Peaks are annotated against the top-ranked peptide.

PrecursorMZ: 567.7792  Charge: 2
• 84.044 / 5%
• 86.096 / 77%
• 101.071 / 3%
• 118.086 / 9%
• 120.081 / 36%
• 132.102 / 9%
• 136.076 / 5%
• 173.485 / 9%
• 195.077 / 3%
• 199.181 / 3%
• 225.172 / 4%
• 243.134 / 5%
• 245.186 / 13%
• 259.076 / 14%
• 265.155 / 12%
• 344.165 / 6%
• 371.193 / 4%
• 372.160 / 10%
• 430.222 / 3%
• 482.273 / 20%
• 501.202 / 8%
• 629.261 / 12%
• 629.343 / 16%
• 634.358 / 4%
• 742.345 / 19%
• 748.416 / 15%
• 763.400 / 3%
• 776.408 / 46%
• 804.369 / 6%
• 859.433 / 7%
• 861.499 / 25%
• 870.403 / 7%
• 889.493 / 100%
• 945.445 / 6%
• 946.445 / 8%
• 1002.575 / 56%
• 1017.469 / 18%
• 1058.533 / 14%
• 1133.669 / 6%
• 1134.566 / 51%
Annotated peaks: 118.086 y1 +V, 265.155 y2 +F, 634.358 y5 +QIQ, 763.400 y6 +E, 259.076 b2 +[-17.0265]-QM[+15.9949], 372.160 b3 +I, 501.202 b4 +E, 629.261 b5 +Q, 742.345 b6 +I, 870.403 b7 +Q, 1017.469 b8 +F, 195.077 b2-CH4SO, 84.044 a1, 344.165 a3, 371.193 int(IEQ), 86.096 imm(L/I), 101.071 imm(Q), 120.081 imm(F)
Hits:
- [-17.0265]-QM[+15.9949]IEQIQFV | 99%
Mods: cyclisation to pyroglutamate on the N-terminus and oxidation on M2 | Chemical formula: C51H79N11O16S | Error: +1.0 ppm | Explained intensity: 37% | From protein: Hepatocyte nuclear factor 4-gamma (HNF4G, Q14541) | Residues: 301-309 | Protein's organism: Homo sapiens | Order not fixed by the main ion series: Q1-M2

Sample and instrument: The sample was sourced from Homo sapiens. Sample conditions: run type: fraction series; strain: SK-N-MC expressing HLA-A*02:01; material: cells; health: Ewing sarcoma; treatment: untreated; extract: HLA class I peptides (bb7.2 immunoprecipitation); fraction: 7. Protease digestion: not performed. Which instrument? Orbitrap Fusion.